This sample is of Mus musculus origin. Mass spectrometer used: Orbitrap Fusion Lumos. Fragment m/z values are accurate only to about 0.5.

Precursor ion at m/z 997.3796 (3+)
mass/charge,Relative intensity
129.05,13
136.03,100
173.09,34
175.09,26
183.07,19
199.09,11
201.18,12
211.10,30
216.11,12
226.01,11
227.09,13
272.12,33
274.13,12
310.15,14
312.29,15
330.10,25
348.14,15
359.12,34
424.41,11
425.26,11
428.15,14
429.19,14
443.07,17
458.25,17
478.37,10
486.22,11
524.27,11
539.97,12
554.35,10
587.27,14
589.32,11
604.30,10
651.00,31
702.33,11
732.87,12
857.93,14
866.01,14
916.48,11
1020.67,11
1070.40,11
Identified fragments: nothing assigned
ID: no reliable match
Precursor neutral mass: 2989.117 Da